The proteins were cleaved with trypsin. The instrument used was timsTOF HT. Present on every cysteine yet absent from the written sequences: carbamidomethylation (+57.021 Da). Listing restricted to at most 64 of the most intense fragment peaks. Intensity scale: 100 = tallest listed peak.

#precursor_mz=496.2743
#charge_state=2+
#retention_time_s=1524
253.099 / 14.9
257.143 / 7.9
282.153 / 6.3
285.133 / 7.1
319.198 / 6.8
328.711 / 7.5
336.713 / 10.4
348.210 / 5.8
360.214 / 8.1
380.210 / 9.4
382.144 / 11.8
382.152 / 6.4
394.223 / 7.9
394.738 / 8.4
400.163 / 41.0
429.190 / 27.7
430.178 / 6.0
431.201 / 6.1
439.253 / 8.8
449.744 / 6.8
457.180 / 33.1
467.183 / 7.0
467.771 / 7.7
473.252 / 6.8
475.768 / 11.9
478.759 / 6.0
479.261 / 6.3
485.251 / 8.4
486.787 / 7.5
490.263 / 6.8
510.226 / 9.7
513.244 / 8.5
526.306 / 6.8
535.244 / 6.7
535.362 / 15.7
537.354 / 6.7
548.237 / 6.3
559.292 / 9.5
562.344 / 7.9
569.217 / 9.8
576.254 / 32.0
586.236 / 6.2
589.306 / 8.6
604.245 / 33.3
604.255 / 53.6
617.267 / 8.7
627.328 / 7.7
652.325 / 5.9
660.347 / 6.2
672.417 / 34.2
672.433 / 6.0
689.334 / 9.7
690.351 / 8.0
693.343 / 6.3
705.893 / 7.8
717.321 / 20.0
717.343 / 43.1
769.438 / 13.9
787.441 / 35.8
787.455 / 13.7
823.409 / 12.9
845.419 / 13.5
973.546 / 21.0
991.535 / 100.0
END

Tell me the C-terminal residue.
K, lysine.

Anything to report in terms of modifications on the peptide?
Yes, specifically deamidation on N3.

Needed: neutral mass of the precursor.
Mass (neutral) 990.534 Da, computed as (m/z − 1.00728) × 2.

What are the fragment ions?
y4 at 535.36, y5 at 672.42, y5^2 at 336.71, y6 at 787.44, y6^2 at 394.22, b4 at 457.18, b5 at 604.26, b6 at 717.34, b7 at 845.42, b5-18 at 586.24, a4 at 429.19, a5 at 576.25, a6 at 689.33, precursor at 991.54, int. FN[Deamidated]H at 400.16, int. N[Deamidated]HFL at 513.24

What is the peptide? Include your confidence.
GFN[Deamidated]HFLKK
Probability: 99%

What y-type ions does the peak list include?
y4, y5 and y6.

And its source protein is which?
Teneurin-like YD-shell domain-containing protein (D1632_10710, A0A3M7LBY0), residues 6 to 13.

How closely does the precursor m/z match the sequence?
Error in ppm: +5.4 (calculated m/z 496.2716).

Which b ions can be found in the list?
b4, b5, b6 and b7.